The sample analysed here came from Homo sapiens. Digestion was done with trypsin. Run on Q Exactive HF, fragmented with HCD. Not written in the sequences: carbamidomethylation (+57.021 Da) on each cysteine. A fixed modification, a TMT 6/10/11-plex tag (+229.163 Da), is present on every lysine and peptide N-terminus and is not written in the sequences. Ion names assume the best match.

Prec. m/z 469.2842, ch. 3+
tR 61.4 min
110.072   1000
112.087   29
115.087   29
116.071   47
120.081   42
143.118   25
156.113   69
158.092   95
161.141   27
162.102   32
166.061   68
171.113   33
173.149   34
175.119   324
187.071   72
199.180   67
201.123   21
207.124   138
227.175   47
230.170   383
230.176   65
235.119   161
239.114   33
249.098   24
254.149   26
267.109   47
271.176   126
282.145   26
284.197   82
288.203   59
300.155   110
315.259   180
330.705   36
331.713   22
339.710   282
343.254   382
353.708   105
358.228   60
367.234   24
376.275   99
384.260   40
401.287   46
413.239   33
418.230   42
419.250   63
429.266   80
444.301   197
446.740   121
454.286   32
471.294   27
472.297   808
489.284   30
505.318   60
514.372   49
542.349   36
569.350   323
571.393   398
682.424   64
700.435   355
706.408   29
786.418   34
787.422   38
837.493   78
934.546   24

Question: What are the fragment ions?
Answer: 175.12 = y1 +R, 288.20 = y2 +L, 401.29 = y3 +L, 514.37 = y4 +L, 571.39 = y5 +G, 700.44 = y6 +E, 837.49 = y7 +H, 419.25 = y7++, 934.55 = y8 +P, 343.25 = b1 +L, 472.30 = b2 +E, 569.35 = b3 +P, 706.41 = b4 +H, 353.71 = b4++, 418.23 = b5++ +E, 446.74 = b6++ +G, 158.09 = y1-NH3, 271.18 = y2-NH3, 384.26 = y3-NH3, 682.42 = y6-H2O, 454.29 = b2-H2O, 315.26 = a1, 444.30 = a2, 143.12 = int(GL-CO), 171.11 = int(GL), 187.07 = int(EG), 199.18 = int(LL-CO), 207.12 = int(PH-CO), 227.18 = int(LL), 235.12 = int(PH), 239.11 = int(HE-CO), 249.10 = int(HE-H2O), 267.11 = int(HE), 282.15 = int(EGL-H2O), 284.20 = int(GLL), 300.16 = int(EGL), 413.24 = int(EGLL), 110.07 = imm H, 112.09 = imm R-NH3, 230.17 = tag ion

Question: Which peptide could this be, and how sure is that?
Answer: LEPHEGLLLR
Reliability: 0.99
Next best: none

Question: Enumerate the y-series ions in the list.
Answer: y1, y2, y3, y4, y5, y6, y7 and y8.

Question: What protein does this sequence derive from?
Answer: Amino acid transporter heavy chain SLC3A2 (SLC3A2, P08195), residues 616 to 625.